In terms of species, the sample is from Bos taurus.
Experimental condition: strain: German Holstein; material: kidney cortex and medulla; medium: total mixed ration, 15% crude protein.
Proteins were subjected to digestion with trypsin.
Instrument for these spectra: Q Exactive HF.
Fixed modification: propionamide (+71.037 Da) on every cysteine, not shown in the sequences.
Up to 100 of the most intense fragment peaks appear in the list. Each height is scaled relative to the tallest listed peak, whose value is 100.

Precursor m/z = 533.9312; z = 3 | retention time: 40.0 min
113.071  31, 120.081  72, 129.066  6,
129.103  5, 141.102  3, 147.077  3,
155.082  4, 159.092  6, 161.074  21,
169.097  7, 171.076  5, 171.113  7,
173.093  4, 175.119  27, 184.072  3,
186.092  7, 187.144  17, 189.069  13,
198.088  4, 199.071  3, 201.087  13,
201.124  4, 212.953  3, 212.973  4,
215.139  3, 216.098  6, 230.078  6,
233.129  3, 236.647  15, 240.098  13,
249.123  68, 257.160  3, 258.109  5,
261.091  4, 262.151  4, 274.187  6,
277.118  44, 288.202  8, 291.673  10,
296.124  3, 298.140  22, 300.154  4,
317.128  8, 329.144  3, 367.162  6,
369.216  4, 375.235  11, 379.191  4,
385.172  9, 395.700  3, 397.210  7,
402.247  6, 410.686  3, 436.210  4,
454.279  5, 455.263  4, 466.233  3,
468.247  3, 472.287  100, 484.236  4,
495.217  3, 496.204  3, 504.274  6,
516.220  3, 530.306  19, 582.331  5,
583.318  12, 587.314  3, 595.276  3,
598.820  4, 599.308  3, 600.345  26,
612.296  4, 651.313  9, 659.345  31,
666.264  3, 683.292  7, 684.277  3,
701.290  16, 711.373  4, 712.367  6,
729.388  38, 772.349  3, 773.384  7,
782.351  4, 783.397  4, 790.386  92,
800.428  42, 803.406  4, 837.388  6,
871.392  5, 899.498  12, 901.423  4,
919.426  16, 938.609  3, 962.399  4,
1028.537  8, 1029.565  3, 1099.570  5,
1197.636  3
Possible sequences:
#1 GMQSPAEVAEQPTVR	99%
Molecular formula: C66H110N20O24S
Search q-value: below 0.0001
Protein match: Epiplakin 1 (EPPK1, A0A3Q1LMV9)
Position in protein: 1224-1238
Taxon: Bos taurus
Measured neutral mass: 1598.772 Da
Order taken from the database: G1-M2
Peak labels:
- a2, 161.074
- y1, 175.119
- b2, 189.069
- y4++, 236.647
- y2-NH3, 257.160
- y2, 274.187
- y5-H2O++, 291.673
- internal PAE, 298.140
- internal AEV, 300.154
- b3, 317.128
- internal AEQ, 329.144
- y3, 375.235
- internal SPAE, 385.172
- internal PAEV, 397.210
- y4-H2O, 454.279
- y4-NH3, 455.263
- internal PAEVA, 468.247
- y4, 472.287
- y5-H2O, 582.331
- y5-NH3, 583.318
- y11++, 598.820
- y5, 600.345
- b7, 701.290
- y6-H2O, 711.373
- y6-NH3, 712.367
- y6, 729.388
- b8-H2O, 782.351
- y7-NH3, 783.397
- y7, 800.428
- b9, 871.392
- y8, 899.498
- y9, 1028.537
- y10, 1099.570
Probably mixed in: FEMEQNLR, charge 2, m/z 533.75; its peaks: b2 277.118, y2 288.202, y3 402.247, y4 530.306, y5 659.345, y6 790.386, y7 919.426